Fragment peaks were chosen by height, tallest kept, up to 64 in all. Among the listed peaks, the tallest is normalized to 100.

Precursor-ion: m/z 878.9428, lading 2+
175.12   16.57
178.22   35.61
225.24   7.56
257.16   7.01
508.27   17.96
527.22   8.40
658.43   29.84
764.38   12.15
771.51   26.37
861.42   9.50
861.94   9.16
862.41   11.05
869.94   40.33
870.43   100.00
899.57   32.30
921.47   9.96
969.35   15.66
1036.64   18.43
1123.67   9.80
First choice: QSSEDSSHQISALVLR
Chance of being right: 90%
Chemical formula: C72H121N23O28 | Precursor error: -2.3 ppm | Cleavages seen: 6 of 15 | From protein: Rab GTPase-binding effector protein 1 (RABEP1, Q15276) | Taxon: Homo sapiens | Stretches of unproven order: Q1-S6, S11-L15
Peak assignments: y1 at 175.12; y6 at 658.43; y7 at 771.51; parent-H2O 2+ at 869.94; parent-NH3 2+ at 870.43; y8 at 899.57; b9-NH3 at 969.35; y9 at 1036.64; y10 at 1123.67

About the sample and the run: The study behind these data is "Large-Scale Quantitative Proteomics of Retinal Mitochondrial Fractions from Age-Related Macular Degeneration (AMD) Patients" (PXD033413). Organism(s): Homo sapiens. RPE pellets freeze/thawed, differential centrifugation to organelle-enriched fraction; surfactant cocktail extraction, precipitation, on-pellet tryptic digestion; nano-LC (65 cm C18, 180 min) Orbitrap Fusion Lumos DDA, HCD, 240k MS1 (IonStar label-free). Protease used: trypsin. Instrument used: Orbitrap Fusion Lumos.